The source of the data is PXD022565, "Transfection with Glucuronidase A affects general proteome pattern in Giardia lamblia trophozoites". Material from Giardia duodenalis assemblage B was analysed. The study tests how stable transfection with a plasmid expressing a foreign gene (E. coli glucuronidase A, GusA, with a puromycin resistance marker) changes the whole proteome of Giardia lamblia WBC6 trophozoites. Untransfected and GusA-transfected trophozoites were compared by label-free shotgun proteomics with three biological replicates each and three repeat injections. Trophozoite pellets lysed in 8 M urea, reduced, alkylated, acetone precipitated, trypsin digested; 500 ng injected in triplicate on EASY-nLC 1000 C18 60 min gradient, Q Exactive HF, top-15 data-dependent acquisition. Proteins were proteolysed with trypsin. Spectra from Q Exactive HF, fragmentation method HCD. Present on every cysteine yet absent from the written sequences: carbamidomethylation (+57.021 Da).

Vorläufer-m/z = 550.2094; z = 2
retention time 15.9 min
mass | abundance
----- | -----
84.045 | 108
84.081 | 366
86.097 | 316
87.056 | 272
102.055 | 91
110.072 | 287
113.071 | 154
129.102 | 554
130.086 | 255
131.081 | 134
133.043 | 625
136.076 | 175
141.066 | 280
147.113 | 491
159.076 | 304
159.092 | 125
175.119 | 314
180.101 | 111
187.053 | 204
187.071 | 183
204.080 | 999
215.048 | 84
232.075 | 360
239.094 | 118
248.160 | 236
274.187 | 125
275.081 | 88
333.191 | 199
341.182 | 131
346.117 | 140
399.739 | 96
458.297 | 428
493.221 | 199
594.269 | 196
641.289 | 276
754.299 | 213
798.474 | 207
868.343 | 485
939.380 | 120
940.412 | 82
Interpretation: CANCTCWK [0.99]
Modified residues: only the fixed ones; Theoretical neutral mass: 1098.4045 Da; Error: -0.2 ppm; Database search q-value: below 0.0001; Neutral mass: 1098.404 Da; Order not shown by the fragments: none
Peaks accounted for: imm(K-NH3) = 84.081, imm(N) = 87.056, y1-H2O = 129.102, y1-NH3 = 130.086, a1 = 133.043, y1 = 147.113, imm(W) = 159.092, a2 = 204.080, b2 = 232.075, int NC = 275.081, y2 = 333.191, b3 = 346.117, y3 = 493.221, y4 = 594.269, y5 = 754.299, y6 = 868.343, y7 = 939.380